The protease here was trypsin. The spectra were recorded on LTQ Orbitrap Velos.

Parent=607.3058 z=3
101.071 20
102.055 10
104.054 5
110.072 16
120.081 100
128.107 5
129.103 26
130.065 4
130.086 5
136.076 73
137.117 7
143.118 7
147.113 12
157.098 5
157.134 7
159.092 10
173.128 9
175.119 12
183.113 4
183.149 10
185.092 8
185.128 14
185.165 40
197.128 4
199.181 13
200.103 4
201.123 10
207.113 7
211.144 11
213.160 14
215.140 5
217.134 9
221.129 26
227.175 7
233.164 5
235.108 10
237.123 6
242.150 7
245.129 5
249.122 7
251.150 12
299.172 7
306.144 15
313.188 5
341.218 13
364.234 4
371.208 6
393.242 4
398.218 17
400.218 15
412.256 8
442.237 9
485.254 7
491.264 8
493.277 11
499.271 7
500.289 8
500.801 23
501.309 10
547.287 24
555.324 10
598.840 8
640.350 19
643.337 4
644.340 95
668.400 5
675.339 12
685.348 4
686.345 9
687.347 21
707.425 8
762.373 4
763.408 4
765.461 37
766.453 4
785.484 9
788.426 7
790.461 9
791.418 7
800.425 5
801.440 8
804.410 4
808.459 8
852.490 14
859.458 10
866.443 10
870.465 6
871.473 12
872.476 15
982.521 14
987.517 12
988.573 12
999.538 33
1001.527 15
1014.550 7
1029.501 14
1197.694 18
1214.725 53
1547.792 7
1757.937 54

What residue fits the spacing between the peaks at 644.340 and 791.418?
The gap comes to 147.078. The residue that fits is phenylalanine (F), residue mass 147.068.

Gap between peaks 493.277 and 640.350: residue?
The distance between the peaks is 147.073, which fits the residue mass of phenylalanine (F), 147.068.

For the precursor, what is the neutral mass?
From (m/z − 1.00728) × 3 we get 1818.896 Da.

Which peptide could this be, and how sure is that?
IIHEFPEYFPFGTGR[+10.0083], 99%

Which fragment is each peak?
102.06: imm(E) | 110.07: imm(H) | 120.08: imm(F) | 136.08: imm(Y) | 185.13: y1 | 199.18: a2 | 227.18: b2 | 242.15: y2 | 306.14: FGT internal | 364.23: b3 | 400.22: y4 | 493.28: b4 | 547.29: y5 | 640.35: b5 | 644.34: y6 | 791.42: y7 | 866.44: b7 | 1029.50: b8